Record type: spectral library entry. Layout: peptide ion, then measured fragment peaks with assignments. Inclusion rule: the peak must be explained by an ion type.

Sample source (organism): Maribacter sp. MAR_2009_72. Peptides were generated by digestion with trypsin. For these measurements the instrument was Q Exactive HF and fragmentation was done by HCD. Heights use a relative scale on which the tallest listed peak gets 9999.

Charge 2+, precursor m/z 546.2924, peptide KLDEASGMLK
- (963.480 : 1433) (y9)
- (832.386 : 649) (b8)
- (735.362 : 693) (y7)
- (606.328 : 446) (y6)
- (537.774 : 1127) (prec-NH3++)
- (448.257 : 367) (y4)
- (260.198 : 568) (y2)
- (242.186 : 656) (b2)
- (225.159 : 335) (b2-NH3)
- (147.112 : 2121) (y1)
- (130.086 : 1406) (y1-NH3)
- (129.102 : 9999) (y1-H2O)
- (104.053 : 456) (M immonium)
- (101.107 : 757) (a1)
- (86.097 : 4628) (L/I immonium)
- (84.081 : 6606) (K-NH3 immonium)
- (84.045 : 320) (E-H2O immonium)
Assignment confidence: 0.99

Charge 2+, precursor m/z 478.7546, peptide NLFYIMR
- (729.374 : 6923) (y5)
- (582.307 : 4326) (y4)
- (424.223 : 419) (internal-LFY)
- (419.241 : 1431) (y3)
- (402.219 : 267) (y3-NH3)
- (375.202 : 851) (b3)
- (311.139 : 676) (internal-FY)
- (306.158 : 643) (y2)
- (289.133 : 925) (y2-NH3)
- (283.143 : 546) (y4-NH3++)
- (228.134 : 1815) (b2)
- (200.139 : 9999) (a2)
- (175.119 : 1940) (y1)
- (136.076 : 747) (Y immonium)
- (120.081 : 4126) (F immonium)
- (112.086 : 240) (R-NH3 immonium)
- (104.053 : 254) (M immonium)
- (87.056 : 627) (a1)
- (86.097 : 7821) (L/I immonium)
Assignment confidence: 0.98